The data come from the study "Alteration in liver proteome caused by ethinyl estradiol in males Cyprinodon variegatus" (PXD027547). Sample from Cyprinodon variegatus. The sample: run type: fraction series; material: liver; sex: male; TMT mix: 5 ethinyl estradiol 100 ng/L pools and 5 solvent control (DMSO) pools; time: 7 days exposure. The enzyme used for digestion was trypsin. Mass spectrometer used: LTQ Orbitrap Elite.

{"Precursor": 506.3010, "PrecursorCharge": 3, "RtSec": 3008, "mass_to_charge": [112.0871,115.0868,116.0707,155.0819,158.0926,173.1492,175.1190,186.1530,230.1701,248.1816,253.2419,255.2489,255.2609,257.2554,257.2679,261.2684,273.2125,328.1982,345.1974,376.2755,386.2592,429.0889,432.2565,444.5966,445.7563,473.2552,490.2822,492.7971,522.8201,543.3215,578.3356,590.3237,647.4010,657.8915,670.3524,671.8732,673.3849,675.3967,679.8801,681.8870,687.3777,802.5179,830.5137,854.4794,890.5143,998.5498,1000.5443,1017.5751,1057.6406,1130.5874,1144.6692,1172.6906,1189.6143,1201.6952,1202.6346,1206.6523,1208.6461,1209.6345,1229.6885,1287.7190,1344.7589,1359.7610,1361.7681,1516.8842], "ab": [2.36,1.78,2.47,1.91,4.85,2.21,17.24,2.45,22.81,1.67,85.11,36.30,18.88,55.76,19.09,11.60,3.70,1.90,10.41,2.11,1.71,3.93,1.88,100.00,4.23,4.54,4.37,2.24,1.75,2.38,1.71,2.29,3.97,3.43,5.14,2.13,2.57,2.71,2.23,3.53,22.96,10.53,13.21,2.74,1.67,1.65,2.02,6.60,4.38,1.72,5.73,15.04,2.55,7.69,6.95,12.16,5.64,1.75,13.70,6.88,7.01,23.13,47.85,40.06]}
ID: (tmt)-DQK(tmt)PGTSGLR
Confidence: very strong, 99%
Formula: C59[13C]8H115N17[15N]2O20 | Calculated mass: 1515.8775 Da | Precursor mass error: +2.4 ppm | Intensity explained: 26% | Bond coverage: 8 of 9 | Measured neutral mass: 1515.881 Da | Order not fixed by the main ion series: S7-G8
Annotation: imm R-NH3 (112.0871) | y1-NH3 (158.0926) | y1 (175.1190) | intact tag (230.1701) | y3-NH3 (328.1982) | b1 (345.1974) | y4 (432.2565) | b2 (473.2552) | b5 2+ (492.7971) | y8 2+ (522.8201) | b6 2+ (543.3215) | y6 (590.3237) | y7-NH3 (670.3524) | y7 (687.3777) | a3 (802.5179) | b3 (830.5137) | a8 (1201.6952) | b8 (1229.6885) | parent (1516.8842)